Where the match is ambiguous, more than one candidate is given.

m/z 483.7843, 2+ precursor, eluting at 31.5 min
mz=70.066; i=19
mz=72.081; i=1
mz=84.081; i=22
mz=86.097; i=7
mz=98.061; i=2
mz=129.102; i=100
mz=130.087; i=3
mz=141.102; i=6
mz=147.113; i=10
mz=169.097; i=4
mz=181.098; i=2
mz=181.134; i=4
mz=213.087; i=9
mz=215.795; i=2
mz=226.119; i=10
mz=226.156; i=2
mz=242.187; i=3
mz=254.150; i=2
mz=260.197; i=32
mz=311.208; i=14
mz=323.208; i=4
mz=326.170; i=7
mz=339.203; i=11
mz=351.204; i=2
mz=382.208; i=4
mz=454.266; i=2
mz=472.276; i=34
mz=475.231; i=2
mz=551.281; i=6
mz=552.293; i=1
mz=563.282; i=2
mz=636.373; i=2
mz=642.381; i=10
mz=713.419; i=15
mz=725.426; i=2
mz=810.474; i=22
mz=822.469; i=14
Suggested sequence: (+57.02)-VPAGLPDLK - probable
Modified residues: carbamidomethylation on the N-terminus; Formula: C44H75N11O13; Calculated monoisotopic mass: 965.5546 Da; Matched intensity: 86%; Cleavages seen: 7 of 8; Protein: Biglycan (Bgn, P28653); Organism: Mus musculus; Precursor neutral mass: 965.554 Da
Ions assigned:
70.07 → immonium P
72.08 → immonium V
84.08 → immonium K-NH3
86.10 → immonium L/I
129.10 → a1
130.09 → y1-NH3
141.10 → int PA-CO
147.11 → y1
169.10 → int PA
213.09 → int PD
226.12 → int PAG
226.16 → a2
242.19 → y2-H2O
254.15 → b2
260.20 → y2
326.17 → int LPD
339.20 → int PAGL
382.21 → b4
454.27 → y4-H2O
472.28 → y4
551.28 → int PAGLPD
642.38 → y6
713.42 → y7
810.47 → y8

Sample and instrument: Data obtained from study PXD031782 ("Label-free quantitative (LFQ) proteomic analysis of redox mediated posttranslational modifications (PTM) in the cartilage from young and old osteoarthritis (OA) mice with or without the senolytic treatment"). organism=Mus musculus. The sample: strain: C57BL/6; material: knee joint cartilage; health: osteoarthritis (anterior cruciate ligament transection). Peptides were generated by digestion with trypsin. Measurements were performed with Q Exactive HF as the instrument.